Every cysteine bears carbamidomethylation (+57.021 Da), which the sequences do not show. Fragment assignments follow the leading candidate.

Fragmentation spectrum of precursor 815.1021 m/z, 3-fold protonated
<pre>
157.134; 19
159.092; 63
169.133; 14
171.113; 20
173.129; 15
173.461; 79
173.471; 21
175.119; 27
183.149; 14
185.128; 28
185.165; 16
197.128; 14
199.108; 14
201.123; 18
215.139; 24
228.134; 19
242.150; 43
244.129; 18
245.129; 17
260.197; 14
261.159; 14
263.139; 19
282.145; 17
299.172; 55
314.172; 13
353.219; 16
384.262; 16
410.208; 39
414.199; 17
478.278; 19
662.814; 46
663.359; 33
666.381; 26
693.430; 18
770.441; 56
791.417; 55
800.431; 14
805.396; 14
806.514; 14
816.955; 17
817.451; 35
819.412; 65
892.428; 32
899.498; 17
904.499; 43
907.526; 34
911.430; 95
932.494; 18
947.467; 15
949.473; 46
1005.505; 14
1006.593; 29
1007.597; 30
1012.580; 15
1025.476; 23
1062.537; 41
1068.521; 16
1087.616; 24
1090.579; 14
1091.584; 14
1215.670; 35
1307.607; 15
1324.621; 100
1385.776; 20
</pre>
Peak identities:
157.134,a2
185.128,b2
228.134,GAV internal
314.172,b3
353.219,PVGV internal
414.199,PTTN internal
662.814,y12²⁺
666.381,b7
907.526,b10
911.430,y8
1006.593,b11
1007.597,b11 isotope
1025.476,y9
1324.621,y12
Potential peptides:
1. IAEPVGVIGAVIPTTNPTSTACFK: 0.90
PTMs: only the fixed ones
Chemical formula: C109H179N27O34S
Calculated mass: 2442.2828 Da
Share of listed intensity explained: 27%
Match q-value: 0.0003
Order not shown by the fragments: I1-A2, P4-V7, I8-A10, P13-T15, P17-K24
Probably co-isolated: IQGIGAGFIPANLDLK [z=2] - b2 242.150, y2 260.197, b3 299.172, y7 770.441, y10 1087.616, y12 1215.670, y14 1385.776

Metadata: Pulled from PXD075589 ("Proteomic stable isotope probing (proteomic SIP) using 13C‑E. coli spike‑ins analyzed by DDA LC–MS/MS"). Sample conditions: organism: mouse gut microbiome with Escherichia coli spike-in; material: feces peptides spiked with E. coli peptides; treatment: 13C-labeled E. coli peptide spike-in; dose: 2 atom% 13C. The protein sample was treated with trypsin for digestion. Acquired on Orbitrap Fusion with HCD.